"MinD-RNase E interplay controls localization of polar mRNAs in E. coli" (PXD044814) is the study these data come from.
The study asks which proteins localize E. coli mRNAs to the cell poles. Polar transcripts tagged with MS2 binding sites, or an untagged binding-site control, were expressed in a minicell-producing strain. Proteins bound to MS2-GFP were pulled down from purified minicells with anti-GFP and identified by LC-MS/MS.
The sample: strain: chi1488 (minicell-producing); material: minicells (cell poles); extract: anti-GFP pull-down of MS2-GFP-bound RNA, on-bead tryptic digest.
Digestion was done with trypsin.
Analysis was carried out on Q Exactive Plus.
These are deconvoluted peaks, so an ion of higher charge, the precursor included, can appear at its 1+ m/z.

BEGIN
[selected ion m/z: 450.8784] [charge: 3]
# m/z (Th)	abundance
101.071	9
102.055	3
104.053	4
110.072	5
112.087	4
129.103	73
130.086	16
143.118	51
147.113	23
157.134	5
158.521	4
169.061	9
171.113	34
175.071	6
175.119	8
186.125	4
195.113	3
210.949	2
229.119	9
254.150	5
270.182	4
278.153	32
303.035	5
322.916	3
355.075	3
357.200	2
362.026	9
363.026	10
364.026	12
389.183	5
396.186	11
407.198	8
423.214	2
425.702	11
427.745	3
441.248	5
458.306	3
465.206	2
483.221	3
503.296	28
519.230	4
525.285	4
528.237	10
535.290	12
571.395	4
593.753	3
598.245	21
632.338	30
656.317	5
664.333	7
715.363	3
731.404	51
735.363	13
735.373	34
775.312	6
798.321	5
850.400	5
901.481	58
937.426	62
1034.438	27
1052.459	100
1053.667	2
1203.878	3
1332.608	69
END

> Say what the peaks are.
y1 +K (147.113); y2 +M (278.153); y3 +E (407.198); y4 +K (535.290); y5 +E (664.333); y6 +A (735.373); y7 +D (850.400); y7^2 (425.702); y8 +S (937.426); y9 +D (1052.459); y1-H2O (129.103); y1-NH3 (130.086); y3-H2O (389.183); y9-H2O (1034.438); b2-NH3 (169.061); b4-H2O (396.186); b5-H2O (483.221); b6-H2O (598.245); b8-H2O (798.321); b10-H2O^2 (528.237); b11-H2O^2 (593.753); a1 (101.071); internal GL-CO (143.118); internal GL (171.113); internal LD (229.119); Imm-E (102.055); Imm-M (104.053)

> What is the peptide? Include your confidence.
QGLDSDAEKEMK - 0.99